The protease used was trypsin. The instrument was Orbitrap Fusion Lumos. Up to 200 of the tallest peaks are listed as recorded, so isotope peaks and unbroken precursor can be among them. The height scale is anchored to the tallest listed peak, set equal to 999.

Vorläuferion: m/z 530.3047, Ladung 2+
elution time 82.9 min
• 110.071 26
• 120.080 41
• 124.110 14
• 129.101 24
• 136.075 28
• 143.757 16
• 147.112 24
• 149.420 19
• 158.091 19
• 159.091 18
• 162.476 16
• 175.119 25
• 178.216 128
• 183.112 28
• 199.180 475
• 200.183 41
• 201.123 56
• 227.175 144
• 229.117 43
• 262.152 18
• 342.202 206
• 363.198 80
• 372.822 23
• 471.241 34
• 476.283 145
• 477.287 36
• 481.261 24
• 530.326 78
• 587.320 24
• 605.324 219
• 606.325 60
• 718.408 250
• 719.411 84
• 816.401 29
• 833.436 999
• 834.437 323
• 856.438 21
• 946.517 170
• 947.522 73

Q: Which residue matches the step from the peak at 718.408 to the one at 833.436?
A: The spacing comes out at 115.028. That corresponds to aspartate (D), residue mass 115.027.

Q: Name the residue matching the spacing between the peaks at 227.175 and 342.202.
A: That is a gap of 115.027, so it matches aspartate (D) (residue mass 115.027).

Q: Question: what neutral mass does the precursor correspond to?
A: With 1.00728 as the proton mass, (m/z − 1.00728) × 2 = 1058.595 Da.

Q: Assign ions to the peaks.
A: y1-NH3 158.091, y1 175.119, a2 199.180, a2 isotope 200.183, int. LD-CO 201.123, b2 227.175, int. LD 229.117, y2 262.152, b3 342.202, y3 363.198, int. LDLE 471.241, y4 476.283, y4 isotope 477.287, y5-H2O 587.320, y5 605.324, y5 isotope 606.325, y6 718.408, y6 isotope 719.411, y7-NH3 816.401, y7 833.436, y7 isotope 834.437, y8 946.517, y8 isotope 947.522

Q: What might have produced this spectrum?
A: {"LLDLELTSR": 0.99}

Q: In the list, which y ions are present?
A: y1, y2, y3, y4, y5, y6, y7 and y8.

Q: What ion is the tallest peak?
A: You are looking at y7 at m/z 833.436, which corresponds to the last 7 residues (DLELTSR), charge 1+.